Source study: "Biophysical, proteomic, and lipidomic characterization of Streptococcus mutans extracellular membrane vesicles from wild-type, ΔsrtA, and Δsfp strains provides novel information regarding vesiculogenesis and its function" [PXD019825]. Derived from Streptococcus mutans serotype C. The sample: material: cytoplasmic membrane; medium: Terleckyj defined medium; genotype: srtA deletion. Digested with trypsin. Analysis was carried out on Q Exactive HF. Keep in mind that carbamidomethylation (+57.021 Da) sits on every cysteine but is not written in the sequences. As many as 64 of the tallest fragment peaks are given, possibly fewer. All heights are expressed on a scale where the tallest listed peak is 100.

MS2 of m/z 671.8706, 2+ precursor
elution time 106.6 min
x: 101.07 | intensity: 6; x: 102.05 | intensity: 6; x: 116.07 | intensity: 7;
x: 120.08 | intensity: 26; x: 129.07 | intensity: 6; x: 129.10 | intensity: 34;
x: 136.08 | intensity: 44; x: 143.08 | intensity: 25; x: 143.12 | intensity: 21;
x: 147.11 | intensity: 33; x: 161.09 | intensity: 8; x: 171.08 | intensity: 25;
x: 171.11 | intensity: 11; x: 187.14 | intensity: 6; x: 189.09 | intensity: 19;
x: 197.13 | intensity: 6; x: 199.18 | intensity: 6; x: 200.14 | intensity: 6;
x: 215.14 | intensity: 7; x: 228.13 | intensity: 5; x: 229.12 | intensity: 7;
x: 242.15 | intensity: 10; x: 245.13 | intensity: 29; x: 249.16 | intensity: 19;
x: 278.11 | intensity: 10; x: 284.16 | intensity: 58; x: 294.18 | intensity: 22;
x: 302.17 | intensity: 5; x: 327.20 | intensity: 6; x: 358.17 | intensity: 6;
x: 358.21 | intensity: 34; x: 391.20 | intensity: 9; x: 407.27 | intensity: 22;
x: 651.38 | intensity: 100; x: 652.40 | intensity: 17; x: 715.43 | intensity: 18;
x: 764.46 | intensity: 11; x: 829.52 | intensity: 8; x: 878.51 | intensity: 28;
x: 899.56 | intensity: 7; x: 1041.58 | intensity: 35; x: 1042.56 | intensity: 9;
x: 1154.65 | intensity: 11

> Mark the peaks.
  147.11 y1 +K
  294.18 y2 +F
  407.27 y3 +I
  651.38 y5 +PF
  764.46 y6 +I
  878.51 y7 +N
  1041.58 y8 +Y
  1154.65 y9 +L
  189.09 b2 +ST
  302.17 b3 +L
  129.10 y1-H2O
  171.08 b2-H2O
  284.16 b3-H2O
  161.09 a2
  187.14 internal-TL-CO
  197.13 internal-TL-H2O
  200.14 internal-NI-CO
  215.14 internal-TL
  228.13 internal-NI
  245.13 internal-PF
  278.11 internal-YN
  358.21 internal-IPF
  391.20 internal-LYN
  120.08 immonium F
  136.08 immonium Y

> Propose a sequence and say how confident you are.
STLYNIPFIFK 0.90